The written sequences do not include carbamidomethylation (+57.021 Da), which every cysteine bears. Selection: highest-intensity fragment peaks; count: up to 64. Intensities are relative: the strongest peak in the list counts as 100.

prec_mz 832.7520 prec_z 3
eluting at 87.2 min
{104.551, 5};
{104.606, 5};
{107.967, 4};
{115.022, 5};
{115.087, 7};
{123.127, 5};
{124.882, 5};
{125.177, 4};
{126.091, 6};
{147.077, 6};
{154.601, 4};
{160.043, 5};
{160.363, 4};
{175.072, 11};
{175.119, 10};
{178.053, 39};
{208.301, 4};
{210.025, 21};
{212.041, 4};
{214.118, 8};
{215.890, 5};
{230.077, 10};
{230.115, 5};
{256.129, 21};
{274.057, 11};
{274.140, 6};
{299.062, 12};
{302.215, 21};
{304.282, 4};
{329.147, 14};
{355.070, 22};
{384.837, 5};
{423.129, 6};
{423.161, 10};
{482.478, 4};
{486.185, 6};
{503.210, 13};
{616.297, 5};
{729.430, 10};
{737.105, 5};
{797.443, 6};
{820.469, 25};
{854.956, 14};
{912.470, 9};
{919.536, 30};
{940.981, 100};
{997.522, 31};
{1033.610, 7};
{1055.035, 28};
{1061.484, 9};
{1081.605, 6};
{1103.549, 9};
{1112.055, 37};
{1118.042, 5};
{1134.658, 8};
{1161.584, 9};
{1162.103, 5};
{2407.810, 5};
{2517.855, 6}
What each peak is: 147.08 a2 | 175.07 b2 | 175.12 y1 | 214.12 int VN | 230.08 int ND | 256.13 b3-H2O | 274.14 b3 | 329.15 int VND | 486.19 b5-NH3 | 503.21 b5 | 616.30 b6 | 797.44 y13++ | 820.47 y7 | 854.96 y14++ | 912.47 y15++ | 919.54 y8 | 940.98 y16++ | 997.52 y17++ | 1055.04 y18++ | 1103.55 y19-NH3++ | 1112.06 y19++ | 1161.58 b21++
Proposed sequence: SSVNDIGDDW[Dioxidation]KATRVGINIFTR
Assignment confidence: 85%
Chemical formula: C107H170N32O37; Monoisotopic mass: 2495.2405 Da; Precursor error: -2.5 ppm; Share of listed intensity explained: 58%; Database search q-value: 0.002; Protein match: Avidin (AVD, P02701); Species: Gallus gallus; Observed mass: 2495.234 Da; Order taken from the database: W10-R14, G16-T21

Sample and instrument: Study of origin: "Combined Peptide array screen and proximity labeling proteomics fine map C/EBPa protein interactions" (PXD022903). Organism(s): Homo sapiens. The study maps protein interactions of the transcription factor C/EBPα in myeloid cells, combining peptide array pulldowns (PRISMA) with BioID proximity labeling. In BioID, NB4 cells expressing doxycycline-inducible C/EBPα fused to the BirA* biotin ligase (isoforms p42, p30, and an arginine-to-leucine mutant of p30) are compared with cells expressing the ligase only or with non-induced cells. Sample details: strain: NB4; material: cells; extract: neutravidin pulldown of biotinylated proteins; method: BioID, label-free DDA, Q Exactive HF-X. The sample was digested using trypsin. The spectra were recorded with HCD fragmentation.